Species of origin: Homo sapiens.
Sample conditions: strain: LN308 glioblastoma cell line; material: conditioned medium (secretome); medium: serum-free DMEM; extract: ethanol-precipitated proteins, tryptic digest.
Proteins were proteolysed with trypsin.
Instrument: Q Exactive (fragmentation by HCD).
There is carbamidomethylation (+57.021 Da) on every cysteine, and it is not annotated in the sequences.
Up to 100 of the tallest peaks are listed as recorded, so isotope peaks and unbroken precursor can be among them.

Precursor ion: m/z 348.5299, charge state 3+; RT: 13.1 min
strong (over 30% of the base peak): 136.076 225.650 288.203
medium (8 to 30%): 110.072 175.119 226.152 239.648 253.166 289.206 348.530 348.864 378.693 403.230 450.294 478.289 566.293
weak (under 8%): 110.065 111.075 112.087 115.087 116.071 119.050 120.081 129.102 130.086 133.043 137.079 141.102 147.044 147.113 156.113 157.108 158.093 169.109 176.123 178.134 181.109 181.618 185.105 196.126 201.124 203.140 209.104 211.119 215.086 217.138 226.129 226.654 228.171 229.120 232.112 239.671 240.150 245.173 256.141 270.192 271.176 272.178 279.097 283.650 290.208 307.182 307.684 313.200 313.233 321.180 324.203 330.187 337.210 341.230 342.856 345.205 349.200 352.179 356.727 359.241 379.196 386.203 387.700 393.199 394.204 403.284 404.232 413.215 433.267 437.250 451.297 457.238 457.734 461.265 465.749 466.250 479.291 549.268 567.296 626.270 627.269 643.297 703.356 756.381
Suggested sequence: RLAHYDIR
Probability: 70%
Not ruled out: RLAHYIDR [5%]
The order of two neighbouring residues is in doubt.
Precursor neutral mass: 1042.568 Da
Interpreted peaks, assuming the first: y2 (288.203), imm(Y) (136.076), b4 (478.289), y3 (403.230), prec+++ (348.530), y1 (175.119), imm(H) (110.072), y4 (566.293), prec+++ isotope (348.864), b4++ (239.648), a4 (450.294), y2 isotope (289.206), b2-NH3 (253.166), b6++ (378.693), b2 (270.192), b4 isotope (479.291), imm(Y) isotope (137.079), y4 isotope (567.296), y2-NH3 (271.176), y1-NH3 (158.093), y3 isotope (404.232), b6++ isotope (379.196), b3 (341.230), prec+++ 2nd isotope (349.200), a3 (313.233), b4++ isotope (240.150), internal DI-CO (201.124), imm(R-NH3) (112.087), internal AH-CO (181.109), y4++ (283.650), a4 isotope (451.297), internal YD (279.097), y5++ (352.179), y6++ (387.700), y3-NH3 (386.203), internal DI (229.120), internal AH (209.104), b6 (756.381), b5++ (321.180), y2-NH3 isotope (272.178), prec-NH3+++ (342.856), y1 isotope (176.123), y1-H2O (157.108), b3-NH3 (324.203), imm(H) isotope (111.075), b4-NH3 (461.265), y4-NH3 (549.268), y5 (703.356), y2 2nd isotope (290.208)